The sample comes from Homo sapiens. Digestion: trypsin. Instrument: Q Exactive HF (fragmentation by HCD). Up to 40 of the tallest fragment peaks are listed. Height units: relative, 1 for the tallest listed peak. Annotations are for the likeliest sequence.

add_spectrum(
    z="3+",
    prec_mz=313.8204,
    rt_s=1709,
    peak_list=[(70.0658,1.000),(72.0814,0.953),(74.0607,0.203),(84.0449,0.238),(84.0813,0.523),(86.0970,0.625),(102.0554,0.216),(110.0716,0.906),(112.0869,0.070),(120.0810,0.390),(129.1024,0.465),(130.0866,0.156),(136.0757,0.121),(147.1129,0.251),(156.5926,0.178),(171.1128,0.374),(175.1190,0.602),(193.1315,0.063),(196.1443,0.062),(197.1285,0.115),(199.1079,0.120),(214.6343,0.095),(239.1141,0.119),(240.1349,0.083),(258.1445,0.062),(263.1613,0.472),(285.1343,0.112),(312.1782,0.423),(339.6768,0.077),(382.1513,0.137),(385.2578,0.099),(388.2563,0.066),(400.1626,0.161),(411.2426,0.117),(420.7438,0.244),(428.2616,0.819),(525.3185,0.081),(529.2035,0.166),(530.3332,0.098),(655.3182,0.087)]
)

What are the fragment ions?
175.1190: y1 +R
312.1782: y2 +H
156.5926: y2^2
411.2426: y3 +V
655.3182: y5 +DE
285.1343: b2 +HF
400.1626: b3 +D
529.2035: b4 +E
382.1513: b3-H2O
72.0814: imm(V)
84.0449: imm(E-H2O)
102.0554: imm(E)
110.0716: imm(H)
112.0869: imm(R-NH3)
120.0810: imm(F)

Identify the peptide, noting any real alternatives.
HFDEVHR
Certainty: very high, 99%

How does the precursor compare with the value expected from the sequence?
m/z calculated: 313.8192. Resulting error: +3.7 ppm.

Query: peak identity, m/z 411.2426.
The signal at m/z 411.2426 is annotated y3: the last 3 residues (VHR), charge 1+.

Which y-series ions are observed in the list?
y1, y2, y3 and y5.